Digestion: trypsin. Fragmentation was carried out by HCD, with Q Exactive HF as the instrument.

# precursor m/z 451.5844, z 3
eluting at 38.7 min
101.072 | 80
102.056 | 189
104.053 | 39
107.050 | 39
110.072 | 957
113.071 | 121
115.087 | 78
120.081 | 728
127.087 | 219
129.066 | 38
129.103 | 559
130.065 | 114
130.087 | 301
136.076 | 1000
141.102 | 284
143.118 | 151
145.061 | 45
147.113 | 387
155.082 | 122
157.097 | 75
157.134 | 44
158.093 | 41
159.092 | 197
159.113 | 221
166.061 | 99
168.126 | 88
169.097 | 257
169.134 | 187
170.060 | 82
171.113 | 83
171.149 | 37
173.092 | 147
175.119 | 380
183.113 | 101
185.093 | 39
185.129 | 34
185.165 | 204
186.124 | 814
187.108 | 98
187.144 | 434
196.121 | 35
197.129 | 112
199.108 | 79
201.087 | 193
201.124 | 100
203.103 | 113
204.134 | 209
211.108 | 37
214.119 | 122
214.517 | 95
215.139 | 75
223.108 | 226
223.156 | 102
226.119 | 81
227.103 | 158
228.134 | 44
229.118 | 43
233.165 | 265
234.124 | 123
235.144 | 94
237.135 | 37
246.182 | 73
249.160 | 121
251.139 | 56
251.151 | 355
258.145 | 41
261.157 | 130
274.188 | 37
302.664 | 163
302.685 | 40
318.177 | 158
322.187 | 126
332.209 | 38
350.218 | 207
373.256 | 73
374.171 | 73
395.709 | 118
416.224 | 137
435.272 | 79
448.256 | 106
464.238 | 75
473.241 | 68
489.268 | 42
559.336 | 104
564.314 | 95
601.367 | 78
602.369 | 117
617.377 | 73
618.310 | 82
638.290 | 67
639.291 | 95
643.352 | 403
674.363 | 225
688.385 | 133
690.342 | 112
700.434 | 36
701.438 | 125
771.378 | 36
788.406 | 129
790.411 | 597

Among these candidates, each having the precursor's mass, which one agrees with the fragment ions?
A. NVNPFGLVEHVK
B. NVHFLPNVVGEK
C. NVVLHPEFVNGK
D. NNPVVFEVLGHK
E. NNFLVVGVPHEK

Final answer: C, NVVLHPEFVNGK.

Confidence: secure, 99%
Fragment ions:
| m/z | ion |
|---|---|
| 110.07 | immonium H |
| 186.12 | a2 |
| 120.08 | immonium F |
| 790.41 | y7 |
| 129.10 | y1-H2O |
| 643.35 | b6-NH3 |
| 147.11 | y1 |
| 130.09 | y1-NH3 |
| 204.13 | y2 |
| 350.22 | internal VLH |
| 102.06 | immonium E |
| 318.18 | y3 |
| 214.12 | b2 |
| 395.71 | y7^2 |
| 187.11 | y2-NH3 |
| 564.31 | y5 |
| 464.24 | y8^2 |
| 374.17 | internal PEF |
| 473.24 | internal PEFV |